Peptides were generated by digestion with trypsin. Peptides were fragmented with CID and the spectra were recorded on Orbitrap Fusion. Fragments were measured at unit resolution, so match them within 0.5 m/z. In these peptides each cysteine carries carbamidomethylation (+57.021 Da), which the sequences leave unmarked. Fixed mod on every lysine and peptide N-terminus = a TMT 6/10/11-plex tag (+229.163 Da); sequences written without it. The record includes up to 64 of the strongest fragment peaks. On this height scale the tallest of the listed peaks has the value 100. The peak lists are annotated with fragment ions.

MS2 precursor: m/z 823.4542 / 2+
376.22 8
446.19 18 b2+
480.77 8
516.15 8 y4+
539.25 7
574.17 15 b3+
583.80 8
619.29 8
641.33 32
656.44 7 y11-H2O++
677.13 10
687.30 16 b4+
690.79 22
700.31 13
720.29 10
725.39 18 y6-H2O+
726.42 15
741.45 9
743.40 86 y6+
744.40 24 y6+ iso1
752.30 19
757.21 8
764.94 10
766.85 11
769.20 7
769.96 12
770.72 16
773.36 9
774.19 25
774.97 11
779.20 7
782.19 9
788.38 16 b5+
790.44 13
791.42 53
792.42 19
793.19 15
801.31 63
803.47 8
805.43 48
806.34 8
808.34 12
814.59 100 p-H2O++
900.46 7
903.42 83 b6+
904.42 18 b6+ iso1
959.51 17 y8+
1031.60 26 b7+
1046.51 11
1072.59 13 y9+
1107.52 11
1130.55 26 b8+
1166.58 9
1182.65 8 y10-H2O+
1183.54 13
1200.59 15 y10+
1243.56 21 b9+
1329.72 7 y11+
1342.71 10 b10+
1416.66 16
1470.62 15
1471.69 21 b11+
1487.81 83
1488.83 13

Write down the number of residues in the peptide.
12 residues long.

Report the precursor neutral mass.
Using (m/z − 1.00728) × 2, the mass is 1644.894 Da.

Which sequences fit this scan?
SEQLTDQVLVER
Assignment confidence: near certain

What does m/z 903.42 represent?
mz=903.42; ion=b6+; description=the first 6 residues (SEQLTD), charge 1+

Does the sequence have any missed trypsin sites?
It has none.

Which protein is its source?
ECF RNA polymerase sigma-E factor (rpoE, P0AGB8), residues 2 to 13.

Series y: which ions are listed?
y4, y6, y8, y9, y10 and y11.